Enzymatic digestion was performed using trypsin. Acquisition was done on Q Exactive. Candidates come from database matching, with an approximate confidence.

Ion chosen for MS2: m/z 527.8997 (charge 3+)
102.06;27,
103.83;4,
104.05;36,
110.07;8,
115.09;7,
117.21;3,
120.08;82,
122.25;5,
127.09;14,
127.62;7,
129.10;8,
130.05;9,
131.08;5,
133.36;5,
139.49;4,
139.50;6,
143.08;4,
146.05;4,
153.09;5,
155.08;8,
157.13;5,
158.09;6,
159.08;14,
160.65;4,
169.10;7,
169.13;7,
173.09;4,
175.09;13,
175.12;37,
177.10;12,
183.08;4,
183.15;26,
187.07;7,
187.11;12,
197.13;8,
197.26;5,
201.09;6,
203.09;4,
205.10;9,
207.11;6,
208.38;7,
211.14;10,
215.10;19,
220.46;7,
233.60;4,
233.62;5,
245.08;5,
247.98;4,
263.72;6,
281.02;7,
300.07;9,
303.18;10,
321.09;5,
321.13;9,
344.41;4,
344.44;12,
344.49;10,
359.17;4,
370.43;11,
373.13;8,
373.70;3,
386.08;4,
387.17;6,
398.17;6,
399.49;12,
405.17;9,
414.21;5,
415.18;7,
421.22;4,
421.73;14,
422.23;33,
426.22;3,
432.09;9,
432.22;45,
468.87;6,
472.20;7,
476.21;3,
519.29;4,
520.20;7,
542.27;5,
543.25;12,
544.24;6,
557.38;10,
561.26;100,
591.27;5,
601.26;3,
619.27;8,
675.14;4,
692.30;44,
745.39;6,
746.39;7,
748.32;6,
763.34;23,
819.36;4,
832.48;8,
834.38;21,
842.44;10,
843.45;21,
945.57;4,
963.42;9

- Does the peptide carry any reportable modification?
  Modifications to report: none.

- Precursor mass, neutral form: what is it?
  That works out to 1580.677 Da: (m/z − 1.00728) × 3.

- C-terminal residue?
  Arginine, i.e. R.

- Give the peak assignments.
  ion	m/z
y1 +R	175.12
y2 +Q	303.18
y3 +E	432.22
y4 +E	561.26
y5 +M	692.30
y6 +A	763.34
y7 +A	834.38
y8 +E	963.42
b2 +VD	215.10
b4 +EA	415.18
b5 +G	472.20
b6 +F	619.27
b7 +E	748.32
y1-NH3	158.09
y3-H2O	414.21
y4-H2O	543.25
y4-NH3	544.24
b6-H2O	601.26
a2	187.11
internal-AA-CO	115.09
internal-AA	143.08
internal-EA-CO	173.09
internal-AM-CO	175.09
internal-GF-CO	177.10
internal-EA-H2O	183.08
internal-EA	201.09
internal-AM	203.09
internal-GF	205.10
internal-DE	245.08
internal-DEAG	373.13
internal-EAGF	405.17
imm. E	102.06
imm. M	104.05
imm. F	120.08

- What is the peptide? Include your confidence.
  VDEAGFEAAMEEQR
Chance of being right: 99%
Also possible: nothing close

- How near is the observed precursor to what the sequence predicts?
  Against the calculated m/z of 527.8998, the error is -0.3 ppm.